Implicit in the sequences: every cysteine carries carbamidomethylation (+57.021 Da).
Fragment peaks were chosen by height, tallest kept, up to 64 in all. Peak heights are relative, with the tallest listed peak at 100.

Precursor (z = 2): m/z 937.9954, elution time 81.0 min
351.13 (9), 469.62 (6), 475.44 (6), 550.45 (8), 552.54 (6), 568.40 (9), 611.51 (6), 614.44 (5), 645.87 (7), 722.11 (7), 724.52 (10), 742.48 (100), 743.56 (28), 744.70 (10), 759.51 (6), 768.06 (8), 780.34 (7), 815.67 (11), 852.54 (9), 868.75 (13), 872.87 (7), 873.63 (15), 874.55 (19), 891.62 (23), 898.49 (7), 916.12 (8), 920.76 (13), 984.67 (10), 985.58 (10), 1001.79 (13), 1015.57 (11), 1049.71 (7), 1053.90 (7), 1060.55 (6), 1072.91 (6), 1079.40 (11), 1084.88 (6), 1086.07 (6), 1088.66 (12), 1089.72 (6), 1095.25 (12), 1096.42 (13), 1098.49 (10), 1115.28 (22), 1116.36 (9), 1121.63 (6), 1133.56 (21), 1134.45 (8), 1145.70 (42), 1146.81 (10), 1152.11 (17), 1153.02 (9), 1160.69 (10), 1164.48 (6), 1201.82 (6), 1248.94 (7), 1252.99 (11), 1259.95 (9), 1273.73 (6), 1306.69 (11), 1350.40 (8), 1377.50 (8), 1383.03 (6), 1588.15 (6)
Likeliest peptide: LLDQFLGSQMPGLGGSVR
Estimated confidence: 0.90
Elemental formula: C82H135N23O25S
Error: +2.3 ppm
Matched intensity: 41%
Cleavages seen: 6 of 17
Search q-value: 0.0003
Measured neutral mass: 1873.976 Da
Residues the ladder does not order: L1-L6, P11-L13, G14-R18
Annotation: 475.44 is y5, 742.48 is y8, 873.63 is y9, 1001.79 is y10, 1088.66 is y11, 1145.70 is y12, 874.55 is b8, 1133.56 is b10, 724.52 is y8-H2O, 759.51 is a7, 984.67 is b9-H2O or y10-NH3, 743.56 is y8 isotope, 1089.72 is y11 isotope, 1134.45 is b10 isotope, 1146.81 is y12 isotope

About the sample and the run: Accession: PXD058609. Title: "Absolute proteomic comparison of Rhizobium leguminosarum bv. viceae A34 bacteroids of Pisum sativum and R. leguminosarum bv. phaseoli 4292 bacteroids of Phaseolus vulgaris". The proteins underwent trypsin digestion. The peptide ions were fragmented by CID; the mass spectrometer was LTQ Orbitrap. Fragment masses are of low resolution, good to about 0.5 m/z.